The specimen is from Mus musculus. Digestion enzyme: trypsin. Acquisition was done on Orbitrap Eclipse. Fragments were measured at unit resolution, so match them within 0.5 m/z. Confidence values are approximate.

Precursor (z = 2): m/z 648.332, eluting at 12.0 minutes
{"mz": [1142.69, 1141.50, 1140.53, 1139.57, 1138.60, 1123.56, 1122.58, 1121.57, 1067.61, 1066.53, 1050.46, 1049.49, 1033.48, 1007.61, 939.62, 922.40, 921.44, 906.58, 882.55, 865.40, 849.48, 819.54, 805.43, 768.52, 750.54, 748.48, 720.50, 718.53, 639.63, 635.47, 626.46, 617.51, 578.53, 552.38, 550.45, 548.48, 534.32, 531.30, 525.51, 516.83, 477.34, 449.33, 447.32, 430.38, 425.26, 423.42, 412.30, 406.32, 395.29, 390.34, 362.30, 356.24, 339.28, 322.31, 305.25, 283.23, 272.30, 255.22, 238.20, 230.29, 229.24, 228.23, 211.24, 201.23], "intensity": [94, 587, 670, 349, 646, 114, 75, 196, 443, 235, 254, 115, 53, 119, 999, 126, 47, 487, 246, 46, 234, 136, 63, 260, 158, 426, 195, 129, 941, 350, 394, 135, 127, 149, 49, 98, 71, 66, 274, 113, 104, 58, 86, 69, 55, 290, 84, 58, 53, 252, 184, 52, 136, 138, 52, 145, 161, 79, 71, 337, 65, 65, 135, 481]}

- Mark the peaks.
  447.32 = y4; 548.48 = y5; 718.53 = y7; 819.54 = y8; 906.58 = y9; 477.34 = b2; 578.53 = b3; 635.47 = b4; 748.48 = b5; 849.48 = b6; 1007.61 = b8; 1121.57 = b9; 272.30 = y2-NH3; 430.38 = y4-NH3; 531.30 = y5-NH3; 322.31 = y6-H2O++; 617.51 = b4-H2O; 362.30 = a1; 449.33 = a2; 550.45 = a3; 720.50 = a5; 390.34 = y3 or b1; 639.63 = precursor-H2O++; 1122.58 = b9 isotope

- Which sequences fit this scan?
  [TMT6plex]-C[Carbamidomethyl]STGITGTNR
Confidence: 0.99

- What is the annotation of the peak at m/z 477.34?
  The peak at m/z 477.34 is b2: the first 2 residues (CS), charge 1+.

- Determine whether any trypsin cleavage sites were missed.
  No missed cleavages.